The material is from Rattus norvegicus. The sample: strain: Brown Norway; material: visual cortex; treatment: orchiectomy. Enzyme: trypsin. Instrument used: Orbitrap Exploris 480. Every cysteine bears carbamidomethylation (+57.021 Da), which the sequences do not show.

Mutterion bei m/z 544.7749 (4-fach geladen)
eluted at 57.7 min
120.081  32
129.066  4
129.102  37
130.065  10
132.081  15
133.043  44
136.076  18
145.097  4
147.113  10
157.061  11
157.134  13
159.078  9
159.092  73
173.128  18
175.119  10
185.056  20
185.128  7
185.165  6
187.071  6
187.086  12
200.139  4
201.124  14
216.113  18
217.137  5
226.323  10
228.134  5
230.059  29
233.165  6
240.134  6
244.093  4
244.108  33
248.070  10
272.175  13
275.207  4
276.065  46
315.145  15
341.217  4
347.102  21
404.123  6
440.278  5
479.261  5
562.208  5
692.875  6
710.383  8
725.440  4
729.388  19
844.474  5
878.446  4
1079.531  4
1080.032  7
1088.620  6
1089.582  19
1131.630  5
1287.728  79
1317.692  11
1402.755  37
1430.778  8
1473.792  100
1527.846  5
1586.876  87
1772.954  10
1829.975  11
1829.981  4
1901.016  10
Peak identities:
* 129.066 = int. AG
* 133.043 = a1
* 136.076 = Imm-Y
* 157.134 = int. LA-CO
* 159.078 = int. DA-CO
* 159.092 = Imm-W
* 173.128 = int. IS-CO
* 175.119 = y1
* 185.128 = int. LA
* 187.071 = int. DA
* 201.124 = int. IS
* 216.113 = int. GW-CO
* 244.093 = int. DAG
* 244.108 = int. GW
* 248.070 = a2
* 272.175 = y2
* 276.065 = b2
* 315.145 = int. AGW
* 347.102 = b3
* 404.123 = b4
* 692.875 = y12-H2O^2
* 725.440 = y6
* 1287.728 = y11
* 1402.755 = y12
* 1473.792 = y13
* 1586.876 = y14
* 1772.954 = y15
* 1829.975 = y16
* 1901.016 = y17
Best match: CDAGWLADGSVRYPISRPR
Confidence: very strong, 99%
Elemental formula: C94H146N30O28S; Theoretical neutral mass: 2175.0644 Da; Precursor error: +2.8 ppm; Share of listed intensity explained: 67%; Cleavages seen: 10 of 18; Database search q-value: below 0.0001; From protein: Hyaluronan and proteoglycan link protein 1 (Hapln1, P03994); Residues: 304-322; Observed mass: 2175.070 Da; Order taken from the database: C1-D2, G9-Y13, P14-R17